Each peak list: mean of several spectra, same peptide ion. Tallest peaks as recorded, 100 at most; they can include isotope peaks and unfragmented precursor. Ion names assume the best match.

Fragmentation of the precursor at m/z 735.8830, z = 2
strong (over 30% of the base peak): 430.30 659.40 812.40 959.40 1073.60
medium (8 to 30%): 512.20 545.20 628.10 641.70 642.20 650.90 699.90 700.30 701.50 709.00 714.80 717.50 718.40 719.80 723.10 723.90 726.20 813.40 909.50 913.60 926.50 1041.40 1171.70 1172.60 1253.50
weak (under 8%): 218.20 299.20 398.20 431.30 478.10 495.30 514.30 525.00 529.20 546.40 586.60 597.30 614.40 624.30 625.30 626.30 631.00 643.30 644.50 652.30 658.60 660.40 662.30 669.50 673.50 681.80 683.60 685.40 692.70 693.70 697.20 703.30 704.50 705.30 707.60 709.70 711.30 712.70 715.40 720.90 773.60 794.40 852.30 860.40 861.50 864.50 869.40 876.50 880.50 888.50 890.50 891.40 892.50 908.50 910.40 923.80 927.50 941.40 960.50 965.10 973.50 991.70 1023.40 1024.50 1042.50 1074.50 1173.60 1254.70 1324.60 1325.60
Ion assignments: 218.20 is y2, 430.30 is y4, 545.20 is y5, 715.40 is y7, 812.40 is y8, 959.40 is y9, 1073.60 is y10, 1172.60 is y11, 650.90 is y12++, 299.20 is b3, 398.20 is b4, 512.20 is b5, 659.40 is b6, 926.50 is b9, 1041.40 is b10, 1253.50 is b12, 1324.60 is b13, 794.40 is y8-H2O, 941.40 is y9-H2O, 495.30 is b5-NH3, 642.20 is b6-NH3, 908.50 is b9-H2O, 909.50 is b9-NH3, 1024.50 is b10-NH3, 431.30 is y4 iso1, 643.30 is b6-NH3 iso1, 660.40 is b6 iso1, 910.40 is b9-NH3 iso1, 927.50 is b9 iso1, 960.50 is y9 iso1, 1042.50 is b10 iso1, 1074.50 is y10 iso1, 1173.60 is y11 iso1, 1254.70 is b12 iso1, 1325.60 is b13 iso1
Peptide call: GLQVNFPGLDPDAK - secure, 99%
PTMs: none | Chemical formula: C66H103N17O21 | Calculated monoisotopic mass: 1469.7514 Da | Explained intensity: 57% | Backbone bonds with an ion: 10 of 13 | Residues whose order the peaks leave open: G1-L2, G8-L9, P11-D12

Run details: The sample analysed here came from Schizosaccharomyces pombe. Fragmentation type: CID. Fragment m/z values are accurate only to about 0.5.